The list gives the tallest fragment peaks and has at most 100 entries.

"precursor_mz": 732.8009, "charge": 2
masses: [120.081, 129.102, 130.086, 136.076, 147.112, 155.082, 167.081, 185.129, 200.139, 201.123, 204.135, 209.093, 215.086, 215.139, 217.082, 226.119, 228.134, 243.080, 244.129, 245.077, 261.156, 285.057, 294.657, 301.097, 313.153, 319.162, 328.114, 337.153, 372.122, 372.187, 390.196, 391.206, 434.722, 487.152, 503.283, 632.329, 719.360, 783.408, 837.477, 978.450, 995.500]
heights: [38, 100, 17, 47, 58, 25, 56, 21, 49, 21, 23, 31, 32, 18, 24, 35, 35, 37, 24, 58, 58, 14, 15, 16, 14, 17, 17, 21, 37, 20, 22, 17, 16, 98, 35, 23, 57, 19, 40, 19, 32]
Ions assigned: y1-H2O at 129.102 | y1-NH3 at 130.086 | y1 at 147.112 | a2 at 215.086 | b2 at 243.080 | y2-NH3 at 244.129 | y2 at 261.156 | b3 at 372.122 | y3-H2O at 372.187 | y3 at 390.196 | b4 at 487.152 | y4 at 503.283 | y5 at 632.329 | y6 at 719.360 | y8 at 978.450
Putative peptide: (-17.03)-QMEDMQSELENK, probability 99%
PTMs: cyclisation to pyroglutamate on the N-terminus
Chemical formula: C58H93N15O25S2
Calculated monoisotopic mass: 1463.5908 Da
Error: -2.5 ppm
Matched intensity: 47%
Bond coverage: 9 of 11
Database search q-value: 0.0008
Order not fixed by the main ion series: Q1-M2, M5-Q6

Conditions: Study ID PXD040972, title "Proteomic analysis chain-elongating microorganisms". Sample conditions: organism: Clostridium kluyveri-dominated enrichment culture; material: cell pellet; medium: mineral medium. Peptides were produced with trypsin as the protease. The fragmentation method was HCD, and the measurements were made on Q Exactive.